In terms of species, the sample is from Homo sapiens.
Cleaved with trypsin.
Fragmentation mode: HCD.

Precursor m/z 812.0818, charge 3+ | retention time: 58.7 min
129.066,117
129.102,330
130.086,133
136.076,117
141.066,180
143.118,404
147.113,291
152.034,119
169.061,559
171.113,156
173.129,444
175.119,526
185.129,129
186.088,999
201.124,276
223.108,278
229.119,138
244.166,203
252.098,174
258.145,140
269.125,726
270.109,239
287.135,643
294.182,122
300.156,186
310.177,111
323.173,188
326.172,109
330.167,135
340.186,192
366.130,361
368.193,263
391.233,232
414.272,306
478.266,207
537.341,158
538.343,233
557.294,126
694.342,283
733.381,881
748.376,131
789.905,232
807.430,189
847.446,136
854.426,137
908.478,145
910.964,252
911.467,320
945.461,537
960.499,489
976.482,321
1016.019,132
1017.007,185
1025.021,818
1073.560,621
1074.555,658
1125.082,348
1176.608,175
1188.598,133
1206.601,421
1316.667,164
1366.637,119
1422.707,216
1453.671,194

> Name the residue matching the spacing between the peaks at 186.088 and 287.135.
Peak-to-peak difference 101.047; matches threonine (T), residue mass 101.048.

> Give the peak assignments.
mz,ion
175.119,y1
733.381,y5
945.461,y7
1073.560,y8
1188.598,y9
1422.707,y11
789.905,y12++
854.426,y13++
910.964,y14++
960.499,y15++
1025.021,y16++
1074.555,y17++
1125.082,y18++
186.088,b2
287.135,b3
1016.019,y16-H2O++
169.061,b2-NH3
269.125,b3-H2O
270.109,b3-NH3
368.193,b4-H2O
173.129,TV-CO internal
201.124,TV internal
229.119,VE internal
330.167,TVE internal
911.467,y14++ isotope

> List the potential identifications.
GQTVEVLERPHDKPDWC(+57.02)LVR
P(correct): 99%
Alternative assignments: none in contention

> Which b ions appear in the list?
b2 and b3.

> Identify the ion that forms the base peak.
m/z 186.088 is b2: the first 2 residues (GQ), charge 1+.

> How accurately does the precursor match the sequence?
Theoretical m/z 812.0814; mass error +0.5 ppm.

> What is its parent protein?
Triple functional domain protein (TRIO, O75962), residues 1680 to 1699.